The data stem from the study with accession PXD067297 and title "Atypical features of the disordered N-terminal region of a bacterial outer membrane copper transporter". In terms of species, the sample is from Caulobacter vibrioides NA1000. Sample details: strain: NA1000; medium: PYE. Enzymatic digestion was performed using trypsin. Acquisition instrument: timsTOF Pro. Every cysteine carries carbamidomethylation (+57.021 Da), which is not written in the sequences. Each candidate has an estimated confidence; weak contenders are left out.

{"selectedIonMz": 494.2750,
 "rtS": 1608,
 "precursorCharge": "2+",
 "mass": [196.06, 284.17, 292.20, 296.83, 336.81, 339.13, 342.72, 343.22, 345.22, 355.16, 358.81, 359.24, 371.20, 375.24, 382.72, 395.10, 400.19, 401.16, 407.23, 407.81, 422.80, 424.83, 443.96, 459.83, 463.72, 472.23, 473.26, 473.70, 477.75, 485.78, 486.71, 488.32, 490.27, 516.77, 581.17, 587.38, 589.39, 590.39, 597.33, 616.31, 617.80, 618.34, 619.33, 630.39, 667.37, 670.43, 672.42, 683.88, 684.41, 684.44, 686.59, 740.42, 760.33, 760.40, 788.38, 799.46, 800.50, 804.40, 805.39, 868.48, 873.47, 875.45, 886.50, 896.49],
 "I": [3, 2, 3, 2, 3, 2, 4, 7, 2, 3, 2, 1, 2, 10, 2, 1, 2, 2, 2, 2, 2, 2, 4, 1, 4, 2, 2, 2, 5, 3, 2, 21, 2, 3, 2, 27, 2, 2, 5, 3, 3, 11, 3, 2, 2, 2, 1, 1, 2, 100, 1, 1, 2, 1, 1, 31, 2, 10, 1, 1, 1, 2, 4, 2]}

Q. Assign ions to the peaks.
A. y3 = 375.24; y4 = 488.32; y5 = 587.38; y6 = 684.44; y6++ = 342.72; y7 = 799.46; y8 = 886.50; y8-H2O = 868.48

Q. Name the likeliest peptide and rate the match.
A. TSDPVLSIR, 0.99

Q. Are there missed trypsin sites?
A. No site was missed.

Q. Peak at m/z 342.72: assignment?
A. The peak at m/z 342.72 is assigned to y6++, which represents the last 6 residues (PVLSIR), charge 2+.

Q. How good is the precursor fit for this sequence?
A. Against the calculated m/z of 494.2771, the error is -4.3 ppm.

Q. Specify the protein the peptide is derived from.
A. Phosphonates import ATP-binding protein PhnC (phnC, Q9AB70), residues 2 to 10.